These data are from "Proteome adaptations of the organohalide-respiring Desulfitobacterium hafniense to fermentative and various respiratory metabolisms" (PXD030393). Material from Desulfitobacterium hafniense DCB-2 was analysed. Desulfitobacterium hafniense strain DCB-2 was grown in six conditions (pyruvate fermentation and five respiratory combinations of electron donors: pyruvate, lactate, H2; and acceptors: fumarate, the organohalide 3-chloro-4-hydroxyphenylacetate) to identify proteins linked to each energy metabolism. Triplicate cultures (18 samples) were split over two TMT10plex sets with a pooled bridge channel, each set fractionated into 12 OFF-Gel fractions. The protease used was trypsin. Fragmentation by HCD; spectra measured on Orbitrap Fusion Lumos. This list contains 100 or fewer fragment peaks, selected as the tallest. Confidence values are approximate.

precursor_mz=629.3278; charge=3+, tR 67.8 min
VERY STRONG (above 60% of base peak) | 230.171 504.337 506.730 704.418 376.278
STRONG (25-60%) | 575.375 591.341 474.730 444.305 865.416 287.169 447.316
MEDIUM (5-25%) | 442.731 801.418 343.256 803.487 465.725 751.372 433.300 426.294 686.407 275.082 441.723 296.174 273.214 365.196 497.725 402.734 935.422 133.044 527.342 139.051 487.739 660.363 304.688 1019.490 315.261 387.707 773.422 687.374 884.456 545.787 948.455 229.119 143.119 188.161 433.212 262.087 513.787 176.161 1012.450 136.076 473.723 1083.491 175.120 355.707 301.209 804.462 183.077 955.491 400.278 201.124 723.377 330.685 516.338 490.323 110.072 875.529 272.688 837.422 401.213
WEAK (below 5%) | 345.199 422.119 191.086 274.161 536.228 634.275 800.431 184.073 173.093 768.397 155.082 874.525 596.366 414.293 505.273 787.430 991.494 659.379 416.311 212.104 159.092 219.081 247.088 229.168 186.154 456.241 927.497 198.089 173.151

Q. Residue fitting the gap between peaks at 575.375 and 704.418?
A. The distance between the peaks is 129.043, which fits the residue mass of glutamate (E), 129.043.

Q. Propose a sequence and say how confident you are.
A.
* (tmt)-LTM(ox)C(cam)NM(ox)AVEAGAK(tmt) (confident, 99%)

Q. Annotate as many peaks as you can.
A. 133.044 is immonium C(cam) | 230.171 is cleaved tag | 315.261 is a1+ | 343.256 is b1+ | 376.278 is y1+ | 416.311 is a2+ | 422.119 is int. M(ox)C(cam)N | 426.294 is b2-H2O+ | 444.305 is b2+ | 447.316 is y2+ | 504.337 is y3+ | 527.342 is b3-CH4SO+ | 575.375 is y4+ | 591.341 is b3+ | 686.407 is y5-H2O+ | 687.374 is b4-CH4SO+ | 704.418 is y5+ | 723.377 is a4+ | 751.372 is b4+ | 801.418 is b5-CH4SO+ | 803.487 is y6+ | 837.422 is a5+ | 865.416 is b5+ | 874.525 is y7+ | 948.455 is b6-CH4SO+ | 1012.450 is b6+ | 1019.490 is b7-CH4SO+ | 1083.491 is b7+

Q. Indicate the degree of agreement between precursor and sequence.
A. From the calculated m/z, 629.3244, an error of +5.4 ppm follows.